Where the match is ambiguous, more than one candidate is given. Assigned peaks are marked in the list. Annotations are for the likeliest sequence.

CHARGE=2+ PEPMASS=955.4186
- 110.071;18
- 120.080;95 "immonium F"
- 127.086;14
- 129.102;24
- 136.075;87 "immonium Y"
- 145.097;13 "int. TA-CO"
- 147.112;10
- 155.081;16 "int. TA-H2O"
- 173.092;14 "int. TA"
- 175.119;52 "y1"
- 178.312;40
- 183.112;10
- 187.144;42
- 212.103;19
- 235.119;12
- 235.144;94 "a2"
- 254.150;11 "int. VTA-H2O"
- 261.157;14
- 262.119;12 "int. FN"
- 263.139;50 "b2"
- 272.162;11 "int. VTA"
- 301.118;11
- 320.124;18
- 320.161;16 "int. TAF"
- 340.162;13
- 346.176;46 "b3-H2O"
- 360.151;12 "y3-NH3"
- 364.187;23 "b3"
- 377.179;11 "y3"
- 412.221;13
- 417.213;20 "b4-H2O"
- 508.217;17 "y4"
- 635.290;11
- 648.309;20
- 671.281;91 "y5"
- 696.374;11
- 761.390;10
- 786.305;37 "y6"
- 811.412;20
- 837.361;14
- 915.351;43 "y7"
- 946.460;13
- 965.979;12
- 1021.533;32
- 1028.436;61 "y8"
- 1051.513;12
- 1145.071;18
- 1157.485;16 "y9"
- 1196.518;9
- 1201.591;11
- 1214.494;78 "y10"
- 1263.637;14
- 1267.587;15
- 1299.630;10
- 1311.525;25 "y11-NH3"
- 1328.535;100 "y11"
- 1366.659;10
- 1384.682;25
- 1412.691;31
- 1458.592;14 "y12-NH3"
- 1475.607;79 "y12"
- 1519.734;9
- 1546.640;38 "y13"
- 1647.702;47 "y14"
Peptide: YVTAFNGELEDYMSDR
Confidence: 99%
Other candidates: none in contention
Mass error: +1.4 ppm
Bond coverage: 13 of 15
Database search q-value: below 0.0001

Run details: Source organism: Homo sapiens. Recorded for this sample: strain: HEK293T; material: cells; genotype: control vector; treatment: control (empty vector); extract: anti-Flag immunoprecipitation. The peptides result from digestion with trypsin. The fragmentation method was HCD, and the measurements were made on Orbitrap Fusion Lumos.